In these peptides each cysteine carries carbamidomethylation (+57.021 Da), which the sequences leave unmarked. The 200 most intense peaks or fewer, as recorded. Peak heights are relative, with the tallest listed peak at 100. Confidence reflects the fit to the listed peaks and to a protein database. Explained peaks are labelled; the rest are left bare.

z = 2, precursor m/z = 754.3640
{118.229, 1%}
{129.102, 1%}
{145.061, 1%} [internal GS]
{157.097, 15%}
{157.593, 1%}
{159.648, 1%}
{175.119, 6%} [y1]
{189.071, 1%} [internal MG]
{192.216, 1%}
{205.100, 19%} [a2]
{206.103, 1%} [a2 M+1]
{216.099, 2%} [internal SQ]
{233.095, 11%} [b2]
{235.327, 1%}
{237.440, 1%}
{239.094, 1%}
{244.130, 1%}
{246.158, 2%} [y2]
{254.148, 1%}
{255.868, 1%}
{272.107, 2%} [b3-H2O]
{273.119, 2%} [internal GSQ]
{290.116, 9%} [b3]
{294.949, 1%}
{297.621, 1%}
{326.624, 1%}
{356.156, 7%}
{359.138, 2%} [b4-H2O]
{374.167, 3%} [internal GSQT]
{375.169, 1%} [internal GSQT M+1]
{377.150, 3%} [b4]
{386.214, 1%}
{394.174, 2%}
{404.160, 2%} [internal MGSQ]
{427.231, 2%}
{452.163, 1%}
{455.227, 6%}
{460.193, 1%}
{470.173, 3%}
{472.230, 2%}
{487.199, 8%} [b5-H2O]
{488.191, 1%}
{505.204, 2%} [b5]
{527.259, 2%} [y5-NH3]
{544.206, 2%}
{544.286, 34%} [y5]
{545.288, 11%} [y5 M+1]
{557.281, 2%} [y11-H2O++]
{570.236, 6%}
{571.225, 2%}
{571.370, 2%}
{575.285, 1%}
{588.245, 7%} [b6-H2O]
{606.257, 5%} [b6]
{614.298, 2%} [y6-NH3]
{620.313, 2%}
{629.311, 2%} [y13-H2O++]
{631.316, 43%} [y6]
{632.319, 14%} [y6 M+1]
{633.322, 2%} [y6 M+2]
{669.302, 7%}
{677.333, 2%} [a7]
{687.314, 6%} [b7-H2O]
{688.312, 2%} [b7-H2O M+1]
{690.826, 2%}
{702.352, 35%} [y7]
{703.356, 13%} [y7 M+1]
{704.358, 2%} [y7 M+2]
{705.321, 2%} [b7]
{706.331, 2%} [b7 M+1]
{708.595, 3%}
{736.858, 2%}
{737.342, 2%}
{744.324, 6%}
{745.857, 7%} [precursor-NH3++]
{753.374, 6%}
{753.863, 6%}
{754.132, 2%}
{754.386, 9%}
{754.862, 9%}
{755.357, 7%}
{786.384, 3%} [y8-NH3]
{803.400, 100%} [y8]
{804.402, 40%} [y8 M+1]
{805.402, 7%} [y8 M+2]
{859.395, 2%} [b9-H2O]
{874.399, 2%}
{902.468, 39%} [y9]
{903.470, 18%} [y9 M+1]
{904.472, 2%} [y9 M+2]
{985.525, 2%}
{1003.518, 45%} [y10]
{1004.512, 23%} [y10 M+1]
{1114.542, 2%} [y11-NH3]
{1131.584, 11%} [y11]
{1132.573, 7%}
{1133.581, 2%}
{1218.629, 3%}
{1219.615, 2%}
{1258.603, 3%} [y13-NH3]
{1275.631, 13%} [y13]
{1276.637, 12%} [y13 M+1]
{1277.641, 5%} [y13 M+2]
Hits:
#1 TMGSQTVTASPSNAR | 99%
Mods: none
Elemental formula: C59H102N20O24S
Calculated monoisotopic mass: 1506.7097 Da
Protein: Trem-like transcript 2 protein (TREML2, Q5T2D2)
Protein positions: 205-219
Precursor neutral mass: 1506.713 Da
Stretches of unproven order: T1-M2, P11-N13

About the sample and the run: This sample is of Homo sapiens origin. Enzymatic digestion was performed using trypsin. The method of fragmentation was HCD.